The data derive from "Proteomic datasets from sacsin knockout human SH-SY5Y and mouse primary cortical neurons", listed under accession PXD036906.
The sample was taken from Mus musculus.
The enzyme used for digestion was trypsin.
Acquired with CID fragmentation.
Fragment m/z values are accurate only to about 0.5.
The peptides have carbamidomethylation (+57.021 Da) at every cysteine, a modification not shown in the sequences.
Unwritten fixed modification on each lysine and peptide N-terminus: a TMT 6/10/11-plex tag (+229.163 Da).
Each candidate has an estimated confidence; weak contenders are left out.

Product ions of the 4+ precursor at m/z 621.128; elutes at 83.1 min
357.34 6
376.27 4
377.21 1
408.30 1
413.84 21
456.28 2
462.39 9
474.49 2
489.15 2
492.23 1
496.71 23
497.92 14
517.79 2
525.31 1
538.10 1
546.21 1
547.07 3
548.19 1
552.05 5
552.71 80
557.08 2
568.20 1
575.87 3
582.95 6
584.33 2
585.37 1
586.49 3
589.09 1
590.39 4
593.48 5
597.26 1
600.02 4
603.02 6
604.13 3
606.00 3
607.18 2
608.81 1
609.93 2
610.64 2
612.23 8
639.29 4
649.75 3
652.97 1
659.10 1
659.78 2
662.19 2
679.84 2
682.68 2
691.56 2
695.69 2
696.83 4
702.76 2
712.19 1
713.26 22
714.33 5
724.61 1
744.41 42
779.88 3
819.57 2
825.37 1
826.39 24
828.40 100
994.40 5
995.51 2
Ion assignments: 376.27 [y1], 639.29 [y7 2+], 744.41 [y9 2+], 496.71 [y9 3+], 779.88 [y10 2+], 828.40 [y11 2+], 552.71 [y11 3+], 713.26 [b4], 826.39 [b5], 413.84 [b5 2+], 462.39 [b6 2+], 994.40 [b7], 377.21 [y1 13C], 714.33 [b4 13C], 995.51 [b7 13C]
Putative peptide: ILQELPAPLLDDNSKK
Match probability: 0.99
Next best: -
Share of listed intensity explained: 72%; Bonds covered: 6 of 15; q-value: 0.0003; From protein: Elongator complex protein 4 (Elp4, Q9ER73); Protein positions: 124-139; Taxon: Mus musculus; Neutral mass: 2480.483 Da; Residues whose order the peaks leave open: I1-E4, P8-L9, L10-K15